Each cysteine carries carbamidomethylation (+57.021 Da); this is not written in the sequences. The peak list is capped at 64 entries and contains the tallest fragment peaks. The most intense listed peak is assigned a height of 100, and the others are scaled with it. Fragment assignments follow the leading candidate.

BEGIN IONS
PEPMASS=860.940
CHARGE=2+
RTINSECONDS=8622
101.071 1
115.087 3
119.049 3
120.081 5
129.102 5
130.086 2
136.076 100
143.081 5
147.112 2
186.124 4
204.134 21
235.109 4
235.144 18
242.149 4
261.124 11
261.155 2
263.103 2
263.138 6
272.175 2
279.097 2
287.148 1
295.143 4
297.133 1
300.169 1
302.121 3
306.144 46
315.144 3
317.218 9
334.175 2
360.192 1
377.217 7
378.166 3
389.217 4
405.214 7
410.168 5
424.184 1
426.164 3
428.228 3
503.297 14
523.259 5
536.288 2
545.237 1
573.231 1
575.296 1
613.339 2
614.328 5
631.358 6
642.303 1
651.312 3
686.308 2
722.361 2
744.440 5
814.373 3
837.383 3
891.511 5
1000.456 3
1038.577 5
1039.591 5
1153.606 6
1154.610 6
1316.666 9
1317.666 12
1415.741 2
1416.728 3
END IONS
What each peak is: 147.11: y1, 204.13: y2, 317.22: y3, 503.30: y4, 631.36: y5, 744.44: y6, 891.51: y7, 1038.58: y8, 1153.61: y9, 1316.67: y10, 1415.74: y11, 143.08: b2, 306.14: b3, 405.21: b4, 129.10: y1-H2O, 130.09: y1-NH3, 186.12: y2-H2O, 614.33: y5-NH3, 115.09: a2, 377.22: a4, 235.11: int. AY, 235.14: int. YV-CO, 242.15: int. LQ, 263.10: int. DF, 263.14: int. YV, 272.18: int. WI-CO, 279.10: int. YD, 287.15: int. QW-CO, 295.14: int. FF, 300.17: int. WI, 315.14: int. QW, 334.18: int. AYV, 378.17: int. VYD, 389.22: int. FLQ, 410.17: int. DFF, 426.16: int. YDF, 428.23: int. LQW, 536.29: int. FFLQ, 573.23: int. YDFF, 575.30: int. FLQW, 101.07: imm Q, 120.08: imm F, 136.08: imm Y, 1154.61: y9 iso1, 1317.67: y10 iso1
Likeliest peptide: AAYVYDFFLQWIGK 99%
PTMs: none
Elemental formula: C87H117N17O20
Calculated mass: 1719.8661 Da
Taxon: Mus musculus
Neutral mass: 1719.865 Da

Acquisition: organism=Mus musculus. Enzyme: trypsin.